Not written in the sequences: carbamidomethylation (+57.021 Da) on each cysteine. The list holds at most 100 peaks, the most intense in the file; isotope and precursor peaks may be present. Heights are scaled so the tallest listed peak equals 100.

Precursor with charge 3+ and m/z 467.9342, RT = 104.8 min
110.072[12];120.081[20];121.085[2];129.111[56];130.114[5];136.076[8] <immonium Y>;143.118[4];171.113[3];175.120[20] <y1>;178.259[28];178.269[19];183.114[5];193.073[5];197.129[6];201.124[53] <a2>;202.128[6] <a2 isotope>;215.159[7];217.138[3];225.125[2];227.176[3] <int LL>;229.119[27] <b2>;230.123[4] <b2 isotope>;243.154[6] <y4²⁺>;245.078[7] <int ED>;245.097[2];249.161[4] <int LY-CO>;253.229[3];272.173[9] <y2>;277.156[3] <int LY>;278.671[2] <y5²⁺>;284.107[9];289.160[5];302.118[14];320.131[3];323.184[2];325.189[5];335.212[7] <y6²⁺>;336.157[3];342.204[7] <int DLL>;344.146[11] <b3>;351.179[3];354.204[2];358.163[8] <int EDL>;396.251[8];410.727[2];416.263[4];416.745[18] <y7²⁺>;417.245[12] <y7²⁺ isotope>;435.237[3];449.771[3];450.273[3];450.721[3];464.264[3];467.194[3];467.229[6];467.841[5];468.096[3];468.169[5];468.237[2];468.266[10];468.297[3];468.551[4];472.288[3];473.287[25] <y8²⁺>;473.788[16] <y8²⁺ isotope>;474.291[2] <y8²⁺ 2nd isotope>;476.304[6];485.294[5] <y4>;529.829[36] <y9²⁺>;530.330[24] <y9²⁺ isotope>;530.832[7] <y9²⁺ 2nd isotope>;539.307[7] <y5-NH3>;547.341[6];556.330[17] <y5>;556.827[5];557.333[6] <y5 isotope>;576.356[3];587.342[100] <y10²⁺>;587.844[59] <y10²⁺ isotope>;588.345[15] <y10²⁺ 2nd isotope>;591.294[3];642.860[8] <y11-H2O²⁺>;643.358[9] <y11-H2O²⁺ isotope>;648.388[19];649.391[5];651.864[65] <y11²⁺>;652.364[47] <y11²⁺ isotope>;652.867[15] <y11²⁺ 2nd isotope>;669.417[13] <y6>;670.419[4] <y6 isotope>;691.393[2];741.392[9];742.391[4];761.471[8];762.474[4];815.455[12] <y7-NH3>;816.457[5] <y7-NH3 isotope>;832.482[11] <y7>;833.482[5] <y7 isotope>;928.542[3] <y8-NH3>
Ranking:
* VEDLLYLAGRPR [99%]
Precursor mass error: +2.3 ppm
Matched intensity: 66%
Cleavages seen: 10 of 11
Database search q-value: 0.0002
Protein: Uroporphyrinogen-III synthase (hemD, Q2K3D5)
Species: Rhizobium etli

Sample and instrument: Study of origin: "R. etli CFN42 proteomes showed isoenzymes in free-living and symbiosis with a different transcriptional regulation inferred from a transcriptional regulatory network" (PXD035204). Organism(s): Rhizobium etli CFN 42. Experimental condition: strain: CFN42; material: bacteroids from root nodules; setting: symbiosis with Phaseolus vulgaris; time: 18 days post-inoculation. Digestion: trypsin. Setup: LTQ, HCD.